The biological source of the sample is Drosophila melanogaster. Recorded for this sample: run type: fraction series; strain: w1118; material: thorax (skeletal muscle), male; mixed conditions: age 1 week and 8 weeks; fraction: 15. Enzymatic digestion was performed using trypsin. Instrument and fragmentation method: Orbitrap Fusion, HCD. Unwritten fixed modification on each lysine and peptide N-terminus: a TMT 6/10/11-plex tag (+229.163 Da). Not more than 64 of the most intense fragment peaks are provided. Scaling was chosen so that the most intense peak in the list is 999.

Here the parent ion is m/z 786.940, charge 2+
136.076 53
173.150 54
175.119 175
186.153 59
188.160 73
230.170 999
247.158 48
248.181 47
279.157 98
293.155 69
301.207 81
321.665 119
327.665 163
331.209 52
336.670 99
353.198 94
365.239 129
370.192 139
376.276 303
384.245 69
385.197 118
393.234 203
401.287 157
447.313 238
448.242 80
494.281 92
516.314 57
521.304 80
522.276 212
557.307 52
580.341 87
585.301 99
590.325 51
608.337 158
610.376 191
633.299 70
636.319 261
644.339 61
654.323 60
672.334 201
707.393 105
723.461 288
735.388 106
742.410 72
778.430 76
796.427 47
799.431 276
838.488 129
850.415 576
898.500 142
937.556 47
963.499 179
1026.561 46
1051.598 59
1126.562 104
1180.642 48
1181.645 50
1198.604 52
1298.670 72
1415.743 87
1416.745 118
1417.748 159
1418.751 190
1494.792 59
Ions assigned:
y(1) +K: 376.28
y(2) +A: 447.31
y(3) +Y: 610.38
y(4) +L: 723.46
y(5) +D: 838.49
y(6) +V: 937.56
y(7) +N: 1051.60
y(8) +E: 1180.64
b(1) +Y: 393.23
b(2) +E: 522.28
b(3) +N: 636.32
b(4) +V: 735.39
b(5) +D: 850.42
b(6) +L: 963.50
b(7) +Y: 1126.56
a(1): 365.24
a(2): 494.28
a(4): 707.39
p-NH3++: 778.43
immonium Y: 136.08
tag ion: 230.17
y(8) isotope: 1181.65
Top candidate: YENVDLYAK, high
Elemental formula: C67[13C]8H115N13[15N]2O21; Calculated monoisotopic mass: 1571.8601 Da; Share of listed intensity explained: 52%; From protein: Muscle-specific protein 300 kDa (Msp300, M9MRD1); Protein positions: 2982-2990; Species: Drosophila melanogaster
Another precursor seems to contribute: AM(ox)HSPPPVGNTQVGPEDLIR (3+), giving y(1) 175.12, y(3) 401.29, b(2) 448.24, y(4) 516.31, b(3) 585.30, b(4) 672.33, y(6) 742.41, y(7) 799.43, y(8) 898.50, y(9) 1026.56, y(12) 1298.67, y(14) 1494.79